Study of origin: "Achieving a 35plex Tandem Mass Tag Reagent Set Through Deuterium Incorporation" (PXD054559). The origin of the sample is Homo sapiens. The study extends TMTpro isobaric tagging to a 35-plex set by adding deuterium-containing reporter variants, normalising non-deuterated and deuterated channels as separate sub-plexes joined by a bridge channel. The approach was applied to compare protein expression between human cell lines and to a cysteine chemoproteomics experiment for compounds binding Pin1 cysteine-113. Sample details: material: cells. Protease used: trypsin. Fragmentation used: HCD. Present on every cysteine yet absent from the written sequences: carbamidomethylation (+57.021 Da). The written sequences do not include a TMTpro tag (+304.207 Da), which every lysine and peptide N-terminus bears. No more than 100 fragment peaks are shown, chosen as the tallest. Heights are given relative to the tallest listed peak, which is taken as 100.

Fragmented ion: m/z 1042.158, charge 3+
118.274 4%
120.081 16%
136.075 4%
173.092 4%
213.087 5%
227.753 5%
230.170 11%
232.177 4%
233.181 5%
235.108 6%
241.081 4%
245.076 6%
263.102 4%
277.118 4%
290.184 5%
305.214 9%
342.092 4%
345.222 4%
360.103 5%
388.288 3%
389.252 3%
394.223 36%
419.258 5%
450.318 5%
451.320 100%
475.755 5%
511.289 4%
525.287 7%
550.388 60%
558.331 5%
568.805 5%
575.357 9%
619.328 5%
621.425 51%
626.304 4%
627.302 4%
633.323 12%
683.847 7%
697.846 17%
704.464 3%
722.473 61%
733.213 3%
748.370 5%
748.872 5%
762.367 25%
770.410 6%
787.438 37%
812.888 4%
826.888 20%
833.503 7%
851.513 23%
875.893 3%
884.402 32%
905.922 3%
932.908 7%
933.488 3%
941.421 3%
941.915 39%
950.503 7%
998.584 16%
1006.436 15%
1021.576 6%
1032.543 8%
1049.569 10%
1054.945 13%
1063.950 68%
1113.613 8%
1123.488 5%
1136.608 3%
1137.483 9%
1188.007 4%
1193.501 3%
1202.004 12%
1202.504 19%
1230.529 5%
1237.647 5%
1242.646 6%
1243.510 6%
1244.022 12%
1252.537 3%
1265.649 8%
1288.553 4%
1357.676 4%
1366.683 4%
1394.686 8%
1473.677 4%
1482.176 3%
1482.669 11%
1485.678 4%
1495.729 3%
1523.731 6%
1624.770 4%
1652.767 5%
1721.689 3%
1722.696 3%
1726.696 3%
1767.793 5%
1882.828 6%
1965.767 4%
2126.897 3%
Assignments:
y_1+ +K	451.320
y_2+ +V	550.388
y_3+ +A	621.425
y_4+ +T	722.473
y_5+ +E	851.513
y_6+ +F	998.584
y_7+ +D	1113.613
y_8+ +E	1242.646
y_9+ +D	1357.676
b_1+ +N	419.258
b_2+ +R	575.357
b_4+ +PD	787.438
b_4++	394.223
b_5+ +Y	950.503
b_5++	475.755
b_6+ +V	1049.569
b_6++	525.287
b_7+ +S	1136.608
b_7++	568.805
b_8+ +E	1265.649
b_8++	633.323
b_9+ +E	1394.686
b_9++	697.846
b_10+ +E	1523.731
b_10++	762.367
b_11+ +E	1652.767
b_11++	826.888
b_12+ +D	1767.793
b_12++	884.402
b_13+ +D	1882.828
b_13++	941.915
b_14++ +E	1006.436
b_15+ +D	2126.897
b_15++	1063.950
b_16++ +F	1137.483
b_17++ +E	1202.004
b_18++ +T	1252.537
y_4-H2O+	704.464
y_5-H2O+	833.503
b_2-NH3+	558.331
b_4-NH3+	770.410
b_6-NH3+	1032.543
b_12-NH3++	875.893
b_13-H2O++	932.908
b_15-H2O++	1054.945
b_17-NH3++	1193.501
b_18-H2O++	1243.510
b_18-NH3++	1244.022
a_6+	1021.576
a_8+	1237.647
a_9+	1366.683
a_10+	1495.729
a_11+	1624.770
internal-TA	173.092
internal-PD	213.087
internal-DF-CO	235.108
internal-ED	245.076
internal-DF	263.102
internal-FE	277.118
internal-EDD-H2O	342.092
internal-EDD	360.103
imm. F	120.081
imm. Y	136.075
intact tag	305.214
b_17++ isotope	1202.504
Top hit: NRPDYVSEEEEDDEDFETAVK (confident, 99%)
Modifications: only the fixed ones
Elemental formula: C121[13C]14H204N28[15N]4O52
Monoisotopic mass: 3123.4653 Da
Intensity explained: 86%
Cleavages seen: 19 of 20
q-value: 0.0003
Residues whose order the peaks leave open: P3-D4